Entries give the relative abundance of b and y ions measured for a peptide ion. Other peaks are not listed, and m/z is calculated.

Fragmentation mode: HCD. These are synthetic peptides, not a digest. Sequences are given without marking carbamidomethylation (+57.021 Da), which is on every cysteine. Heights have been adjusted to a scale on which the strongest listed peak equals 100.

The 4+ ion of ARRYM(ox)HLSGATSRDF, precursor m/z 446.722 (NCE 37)
166.09 6 y1
192.63 4 b3++
228.15 2 b2
274.16 3 b4++
277.81 9 b6+++
281.11 6 y2
313.15 4 y5++
344.51 12 b8+++
347.68 18 b5++
363.52 12 b9+++
377.18 20 y7++
416.21 96 b6++
437.21 14 y3
472.75 9 b7++
516.26 9 b8++
524.25 100 y4
540.27 2 b14+++
544.77 37 b9++
545.77 6 y10++
547.31 1 b4
580.29 5 b10++
625.29 75 y5
694.35 5 b5
696.33 11 y6
753.35 24 y7
831.40 1 b6
840.38 12 y8

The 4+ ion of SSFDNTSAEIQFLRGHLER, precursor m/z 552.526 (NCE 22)
175.07 26 b2
175.12 4 y1
322.14 2 b3
385.88 2 y9+++
423.58 6 y10+++
437.17 3 b4
440.76 3 y7++
466.59 5 y11+++
490.27 10 y12+++
514.29 13 y8++
519.28 13 y13+++
552.97 60 y14+++
578.32 35 y9++
590.98 10 y15+++
629.32 29 y16+++
634.86 18 y10++
652.26 2 b6
678.34 100 y17+++
699.39 31 y11++
707.36 8 y18+++
734.90 42 y12++
778.42 38 y13++
828.94 18 y14++
885.97 11 y15++
939.37 6 b9
943.48 6 y16++

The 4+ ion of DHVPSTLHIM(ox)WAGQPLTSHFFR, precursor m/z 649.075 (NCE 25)
175.12 3 y1
253.09 53 b2
303.66 2 y4++
322.19 2 y2
347.18 1 y5++
352.16 66 b3
397.70 2 y6++
444.22 5 b8++
445.22 1 b11+++
469.26 4 y3
500.76 3 b9++
502.77 23 y8++
530.59 1 b14+++
562.94 1 b15+++
569.62 1 y14+++
595.31 2 y10++
606.31 5 y4
615.31 3 y15+++
630.83 2 y11++
634.32 5 b17+++
667.32 2 b11++
686.68 2 y17+++
693.35 9 y5
702.84 4 b12++
723.87 4 y12++
731.35 5 b13++
748.05 100 y19+++
750.38 2 b7
781.07 21 y20+++
794.39 17 y6
795.38 23 b14++
797.39 6 y13++
853.93 2 y14++
900.45 2 b16++
907.48 3 y7
922.46 2 y15++
1004.53 11 y8
1239.63 2 y21++

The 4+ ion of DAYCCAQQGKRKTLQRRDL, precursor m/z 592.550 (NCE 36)
132.10 1 y1
187.07 12 b2
280.17 1 y4++
344.20 1 y5++
350.13 5 b3
400.74 1 y6++
403.23 1 y3
451.26 1 y7++
457.62 2 y11+++
500.30 3 y12+++
510.17 1 b4
515.31 1 y8++
542.99 7 y13+++
566.67 20 y14+++
620.01 70 y15+++
673.35 100 y16+++
685.92 1 y11++
707.69 1 b17+++
727.71 40 y17+++
746.03 1 b18+++
749.95 1 y12++
751.39 1 y18+++
813.98 1 y13++
849.50 1 y14++
929.51 1 y15++

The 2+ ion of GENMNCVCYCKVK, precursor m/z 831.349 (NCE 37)
147.11 55 y1
187.07 86 b2
246.18 27 y2
301.11 100 b3
374.28 17 y3
534.31 28 y4
697.37 22 y5
857.40 91 y6
956.47 56 y7
1116.50 22 y8
1230.54 26 y9